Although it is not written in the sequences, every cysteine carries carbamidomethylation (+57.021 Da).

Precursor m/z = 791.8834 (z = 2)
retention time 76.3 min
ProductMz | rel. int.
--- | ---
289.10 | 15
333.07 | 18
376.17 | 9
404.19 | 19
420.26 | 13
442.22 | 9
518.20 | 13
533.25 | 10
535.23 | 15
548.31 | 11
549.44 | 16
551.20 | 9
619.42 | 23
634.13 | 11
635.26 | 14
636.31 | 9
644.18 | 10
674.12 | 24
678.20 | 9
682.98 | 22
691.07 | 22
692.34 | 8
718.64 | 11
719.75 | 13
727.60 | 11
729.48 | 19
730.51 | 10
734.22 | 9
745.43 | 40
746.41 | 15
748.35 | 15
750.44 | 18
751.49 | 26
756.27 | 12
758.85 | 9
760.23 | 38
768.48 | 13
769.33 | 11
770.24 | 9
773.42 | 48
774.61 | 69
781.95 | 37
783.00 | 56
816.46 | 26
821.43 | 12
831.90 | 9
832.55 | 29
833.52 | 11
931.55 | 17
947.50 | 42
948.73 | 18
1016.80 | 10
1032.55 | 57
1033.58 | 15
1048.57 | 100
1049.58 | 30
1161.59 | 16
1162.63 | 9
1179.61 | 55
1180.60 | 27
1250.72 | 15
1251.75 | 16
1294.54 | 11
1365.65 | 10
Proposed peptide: FANAMTDSPVLM[Oxidation]AAK [0.80]; FANAMTDSP[Oxidation]VLMAAK [0.15]
The fragments leave the site open.
Taxon: Thermaerobacillus caldiproteolyticus | Precursor neutral mass: 1581.752 Da
Matched peaks for the first candidate:
m/z 289.10: y3
m/z 549.44: y5
m/z 745.43: y7
m/z 832.55: y8
m/z 947.50: y9
m/z 1048.57: y10
m/z 1179.61: y11
m/z 1250.72: y12
m/z 682.98: y13²⁺
m/z 718.64: y14²⁺
m/z 333.07: b3
m/z 404.19: b4
m/z 535.23: b5
m/z 636.31: b6
m/z 1294.54: b12
m/z 1365.65: b13
m/z 1161.59: y11-H2O
m/z 518.20: b5-NH3
m/z 734.22: b7-NH3
m/z 821.43: b8-NH3
m/z 376.17: a4
m/z 783.00: parent-H2O²⁺
m/z 746.41: y7 M+1
m/z 833.52: y8 M+1
m/z 1049.58: y10 M+1
m/z 1162.63: y11-H2O M+1
m/z 1180.60: y11 M+1

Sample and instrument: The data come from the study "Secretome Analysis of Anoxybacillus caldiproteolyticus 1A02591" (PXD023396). Sample from Thermaerobacillus caldiproteolyticus. Conditions of this sample: strain: 1A02591; material: culture supernatant (secretome); medium: casein medium (0.3% casein, 0.2% yeast extract, artificial seawater, pH 7.5); time: 12 h growth at 55°C; extract: TCA/acetone precipitated proteins, trypsin digest; genome: JAEILW000000000. Proteolytic enzyme: trypsin. Instrument used: LTQ Orbitrap Elite. Fragmentation used: CID. MS2 resolution: low (0.5 m/z tolerance).